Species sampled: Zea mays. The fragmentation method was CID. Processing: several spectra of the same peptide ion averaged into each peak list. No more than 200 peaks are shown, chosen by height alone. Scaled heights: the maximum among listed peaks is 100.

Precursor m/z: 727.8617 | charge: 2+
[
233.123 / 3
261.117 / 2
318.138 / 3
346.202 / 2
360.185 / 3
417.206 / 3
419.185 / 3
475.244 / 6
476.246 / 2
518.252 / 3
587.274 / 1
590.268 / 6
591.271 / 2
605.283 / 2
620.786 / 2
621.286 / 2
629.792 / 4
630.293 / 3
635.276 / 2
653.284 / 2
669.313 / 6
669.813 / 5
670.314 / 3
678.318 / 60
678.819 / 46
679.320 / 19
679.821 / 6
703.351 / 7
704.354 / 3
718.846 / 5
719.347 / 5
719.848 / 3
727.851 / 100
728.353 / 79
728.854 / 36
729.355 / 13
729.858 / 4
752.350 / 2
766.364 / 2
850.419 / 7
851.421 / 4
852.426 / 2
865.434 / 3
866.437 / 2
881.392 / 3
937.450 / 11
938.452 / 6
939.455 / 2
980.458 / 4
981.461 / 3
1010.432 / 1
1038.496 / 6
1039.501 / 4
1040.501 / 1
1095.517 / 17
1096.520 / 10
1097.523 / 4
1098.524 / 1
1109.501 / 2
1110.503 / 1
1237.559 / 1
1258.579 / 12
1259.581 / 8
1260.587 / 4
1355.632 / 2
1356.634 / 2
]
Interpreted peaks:
* 346.202 = y3
* 475.244 = y4
* 590.268 = y5
* 703.351 = y6
* 850.419 = y7
* 937.450 = y8
* 1038.496 = y9
* 1095.517 = y10
* 1258.579 = y11
* 629.792 = y11++
* 1355.632 = y12
* 678.318 = y12++
* 360.185 = b3
* 417.206 = b4
* 518.252 = b5
* 605.283 = b6
* 752.350 = b7
* 865.434 = b8
* 980.458 = b9
* 1109.501 = b10
* 1237.559 = b11
* 620.786 = y11-H2O++
* 669.313 = y12-H2O++
* 587.274 = b6-H2O
* 718.846 = parent-H2O++
* 727.851 = parent++
* 233.123 = internal PY-CO
* 261.117 = internal PY
* 318.138 = internal PYG
* 419.185 = internal PYGT
* 653.284 = internal PYGTSF
* 476.246 = y4 M+1
* 591.271 = y5 M+1
* 621.286 = y11-H2O++ M+1
* 630.293 = y11++ M+1
* 669.813 = y12-H2O++ M+1
* 670.314 = y12-H2O++ M+2
* 678.819 = y12++ M+1
* 679.320 = y12++ M+2
* 679.821 = y12++ M+3
* 704.354 = y6 M+1
* 719.347 = parent-H2O++ M+1
* 719.848 = parent-H2O++ M+2
* 728.353 = parent++ M+1
* 728.854 = parent++ M+2
* 729.355 = parent++ M+3
* 851.421 = y7 M+1
* 852.426 = y7 M+2
* 866.437 = b8 M+1
* 938.452 = y8 M+1
* 939.455 = y8 M+2
* 981.461 = b9 M+1
* 1039.501 = y9 M+1
* 1040.501 = y9 M+2
* 1096.520 = y10 M+1
* 1097.523 = y10 M+2
* 1098.524 = y10 M+3
* 1110.503 = b10 M+1
* 1259.581 = y11 M+1
* 1260.587 = y11 M+2
* 1356.634 = y12 M+1
Peptide: VPYGTSFLDEQAK
Probability correct: 0.99
Alternative assignments: none
Calculated monoisotopic mass: 1453.7089 Da
Explained intensity: 98%
From protein: 4-hydroxy-7-methoxy-3-oxo-3,4-dihydro-2H-1,4-benzoxazin-2-yl glucoside beta-D-glucosidase 2, chloroplastic (GLU2, Q41761)